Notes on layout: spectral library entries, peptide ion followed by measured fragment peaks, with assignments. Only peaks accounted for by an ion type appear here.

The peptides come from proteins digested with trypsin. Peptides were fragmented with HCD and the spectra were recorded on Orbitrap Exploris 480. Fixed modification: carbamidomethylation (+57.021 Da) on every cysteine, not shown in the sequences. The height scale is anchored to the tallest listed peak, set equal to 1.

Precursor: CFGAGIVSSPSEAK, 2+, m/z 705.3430
102.055|0.04 <Imm-E>
120.080|0.06 <Imm-F>
129.066|0.04 <internal GA>
129.102|0.07 <y1-H2O>
130.086|0.03 <y1-NH3>
133.043|0.20 <a1>
147.112|0.08 <y1>
159.112|0.05 <internal VS-CO>
187.108|0.03 <internal VS>
201.123|0.07 <y2-NH3>
218.149|0.10 <y2>
280.111|1.00 <a2>
299.170|0.03 <internal GAGI>
308.106|0.34 <b2>
365.127|0.66 <b3>
385.171|0.10 <internal PSEA>
408.168|0.08 <a4>
436.164|0.18 <b4>
465.187|0.04 <a5>
493.184|0.11 <b5>
513.267|0.03 <y5-H2O>
531.277|0.34 <y5>
578.275|0.19 <a6>
588.261|0.04 <b6-H2O>
606.269|0.11 <b6>
618.309|0.19 <y6>
687.331|0.07 <b7-H2O>
696.337|0.10 <precursor-H2O 2+>
786.392|0.03 <y8-H2O>
804.408|0.88 <y8>
917.491|0.21 <y9>
974.513|0.77 <y10>
1045.549|0.23 <y11>
1102.572|0.85 <y12>
1249.642|0.05 <y13>
Confidence in the match: very high

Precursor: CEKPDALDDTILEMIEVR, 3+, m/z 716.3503
102.055|0.10 <Imm-E>
104.053|0.31 <Imm-M>
175.119|0.20 <y1>
274.186|0.17 <y2>
290.081|0.09 <b2>
403.230|0.12 <y3>
516.314|0.20 <y4>
522.718|0.09 <b9 2+>
564.235|0.22 <b10-H2O 2+>
573.242|0.22 <b10 2+>
647.353|0.42 <y5>
701.293|0.10 <b6>
776.395|0.70 <y6>
814.378|0.09 <b7>
889.479|1.00 <y7>
929.402|0.17 <b8>
985.529|0.07 <y8-NH3>
1002.563|0.34 <y8>
1127.460|0.20 <b10-H2O>
1258.564|0.11 <b11>
Confidence in the match: very high